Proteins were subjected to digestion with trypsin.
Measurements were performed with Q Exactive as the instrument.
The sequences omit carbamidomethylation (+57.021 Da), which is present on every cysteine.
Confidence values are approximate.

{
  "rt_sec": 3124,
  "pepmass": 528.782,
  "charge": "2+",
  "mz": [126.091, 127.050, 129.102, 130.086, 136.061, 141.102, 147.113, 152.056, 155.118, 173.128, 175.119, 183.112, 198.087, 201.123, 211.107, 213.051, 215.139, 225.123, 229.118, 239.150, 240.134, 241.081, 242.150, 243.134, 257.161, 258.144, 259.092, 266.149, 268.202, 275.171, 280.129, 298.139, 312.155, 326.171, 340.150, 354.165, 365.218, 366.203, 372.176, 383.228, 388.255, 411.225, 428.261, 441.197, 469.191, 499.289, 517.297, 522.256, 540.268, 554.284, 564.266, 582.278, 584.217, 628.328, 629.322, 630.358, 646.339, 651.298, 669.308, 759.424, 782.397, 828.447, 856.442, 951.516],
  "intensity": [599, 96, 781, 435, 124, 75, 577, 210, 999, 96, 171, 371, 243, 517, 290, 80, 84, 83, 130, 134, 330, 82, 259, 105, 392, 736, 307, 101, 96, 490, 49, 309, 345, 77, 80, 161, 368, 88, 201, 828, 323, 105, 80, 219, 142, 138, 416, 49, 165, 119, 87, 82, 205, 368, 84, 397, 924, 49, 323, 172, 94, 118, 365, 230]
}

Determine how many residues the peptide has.
Residues: 9.

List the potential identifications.
(pyro)-QSLIDELQK - very high, 98%

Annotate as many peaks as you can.
ion	m/z
y1 +K	147.11
y2 +Q	275.17
y3 +L	388.26
y4 +E	517.30
b3 +(pyro)-QSL	312.16
b5 +ID	540.27
b6 +E	669.31
b7 +L	782.40
y1-18	129.10
y1-17	130.09
y2-18	257.16
y2-17	258.14
y4-18	499.29
b5-18	522.26
b6-18	651.30

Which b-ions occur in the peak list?
b3, b5, b6 and b7.

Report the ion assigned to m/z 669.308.
The peak at m/z 669.308 comes from b6, that is, the first 6 residues (QSLIDE), charge 1+.

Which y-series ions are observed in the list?
y1, y2, y3 and y4.

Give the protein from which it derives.
Centrosomal protein of 290 kDa (Cep290, Q6A078), residues 1865 to 1873.